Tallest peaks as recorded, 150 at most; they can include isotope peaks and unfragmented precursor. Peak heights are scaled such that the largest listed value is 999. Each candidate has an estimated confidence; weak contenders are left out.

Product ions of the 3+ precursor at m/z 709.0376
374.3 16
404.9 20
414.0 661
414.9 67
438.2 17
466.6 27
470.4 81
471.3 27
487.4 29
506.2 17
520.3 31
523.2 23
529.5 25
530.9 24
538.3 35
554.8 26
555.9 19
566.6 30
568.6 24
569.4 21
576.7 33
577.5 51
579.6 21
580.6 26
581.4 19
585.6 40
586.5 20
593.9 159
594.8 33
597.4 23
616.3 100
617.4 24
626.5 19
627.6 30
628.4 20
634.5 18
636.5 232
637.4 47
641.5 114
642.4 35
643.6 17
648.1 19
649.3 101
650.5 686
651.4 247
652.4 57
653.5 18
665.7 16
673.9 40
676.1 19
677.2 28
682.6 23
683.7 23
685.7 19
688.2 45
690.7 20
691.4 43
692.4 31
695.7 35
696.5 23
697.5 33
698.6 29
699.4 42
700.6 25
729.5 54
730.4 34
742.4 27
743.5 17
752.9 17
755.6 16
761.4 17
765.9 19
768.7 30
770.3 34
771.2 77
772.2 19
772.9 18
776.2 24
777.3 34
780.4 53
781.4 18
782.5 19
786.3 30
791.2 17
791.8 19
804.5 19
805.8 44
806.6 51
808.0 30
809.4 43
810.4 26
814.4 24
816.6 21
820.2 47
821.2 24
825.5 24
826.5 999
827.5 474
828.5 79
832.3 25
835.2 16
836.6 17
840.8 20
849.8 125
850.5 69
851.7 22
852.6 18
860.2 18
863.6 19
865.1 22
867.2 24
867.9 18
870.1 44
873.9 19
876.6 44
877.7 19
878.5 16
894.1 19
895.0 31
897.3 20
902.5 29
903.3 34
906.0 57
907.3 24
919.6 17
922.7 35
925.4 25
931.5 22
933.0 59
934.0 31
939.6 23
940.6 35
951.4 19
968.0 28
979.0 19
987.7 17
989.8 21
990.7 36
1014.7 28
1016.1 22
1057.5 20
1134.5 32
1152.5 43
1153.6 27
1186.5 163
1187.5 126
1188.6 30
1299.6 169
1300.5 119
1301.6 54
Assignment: FGEWEKDFFIPLELINK - 0.99
PTMs: none
Calculated mass: 2124.0932 Da
Precursor error: -1.0 ppm
Explained intensity: 49%
Cleavages seen: 7 of 16
Observed mass: 2124.091 Da
Order not fixed by the main ion series: F1-E5, D7-F9, L14-K17
Peak annotations:
y(7)^2	414.0
y(8)^2	470.4
y(4)	487.4
b(9)^2	593.9
y(5)	616.3
b(10)-H2O^2	641.5
b(5)	649.3
b(10)^2	650.5
y(6)	729.5
y(6) isotope	730.4
b(6)	777.3
y(7)	826.5
y(7) isotope	827.5
y(8)	939.6
b(9)	1186.5
b(9) isotope	1187.5
b(10)	1299.6
b(10) isotope	1300.5

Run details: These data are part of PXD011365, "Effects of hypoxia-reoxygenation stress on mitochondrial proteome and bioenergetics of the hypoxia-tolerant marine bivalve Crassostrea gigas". This one is from Magallana gigas. Conditions of this sample: material: gill mitochondria; extract: phosphoprotein-enriched mitochondrial proteins. Enzyme: trypsin. Acquired with CID fragmentation. The fragment scans are low resolution (about ±0.5 m/z).